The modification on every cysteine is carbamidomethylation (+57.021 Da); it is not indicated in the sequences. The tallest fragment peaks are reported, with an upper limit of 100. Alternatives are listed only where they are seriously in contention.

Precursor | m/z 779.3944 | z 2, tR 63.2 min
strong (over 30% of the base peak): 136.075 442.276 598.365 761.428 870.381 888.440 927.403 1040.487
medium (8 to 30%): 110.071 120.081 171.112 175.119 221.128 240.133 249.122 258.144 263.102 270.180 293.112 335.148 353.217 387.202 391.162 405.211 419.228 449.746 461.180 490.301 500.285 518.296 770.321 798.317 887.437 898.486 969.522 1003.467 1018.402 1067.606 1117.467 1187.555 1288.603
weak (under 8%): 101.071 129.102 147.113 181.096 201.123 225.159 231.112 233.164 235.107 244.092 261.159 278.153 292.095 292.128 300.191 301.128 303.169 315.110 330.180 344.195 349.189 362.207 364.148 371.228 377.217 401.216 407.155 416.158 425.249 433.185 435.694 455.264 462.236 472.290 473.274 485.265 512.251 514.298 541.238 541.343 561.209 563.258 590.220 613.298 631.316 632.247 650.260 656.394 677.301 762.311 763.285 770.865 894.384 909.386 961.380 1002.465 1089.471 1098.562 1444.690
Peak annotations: [(120.081, "Imm-F"), (129.102, "y1-18"), (136.075, "Imm-Y"), (147.113, "y1"), (171.112, "b2"), (240.133, "int GVT-18"), (258.144, "int GVT"), (270.180, "b3"), (278.153, "y2"), (315.110, "int GPC"), (344.195, "int TFI-18"), (349.189, "y3"), (353.217, "b4-18"), (362.207, "int TFI"), (371.228, "b4"), (405.211, "int GVTF"), (416.158, "int GPCT"), (419.228, "int TFIG"), (435.694, "y7^2+"), (490.301, "a5"), (500.285, "b5-18"), (512.251, "y4"), (518.296, "b5"), (613.298, "y5"), (870.381, "y7"), (909.386, "y8-18"), (927.403, "y8"), (1040.487, "y9"), (1187.555, "y10"), (1288.603, "y11"), (1444.690, "y13")]
Peptide: IGVTFIGPCTYAMK
Match confidence: high
Mods: only the fixed ones; Share of listed intensity explained: 42%; Backbone bonds with an ion: 12 of 13; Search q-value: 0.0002; Protein match: Propionyl-CoA carboxylase alpha chain, mitochondrial (LOC116286391, A0A6P8GWY6); Location: 143-156; Order not shown by the fragments: P8-C9

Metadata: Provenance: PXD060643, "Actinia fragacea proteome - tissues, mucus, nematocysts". Species of origin: Actinia fragacea. Recorded for this sample: material: nematocysts; extract: SDT buffer protein extract, trypsin digest. Digestion was done with trypsin. The mass spectrometer was Q Exactive HF.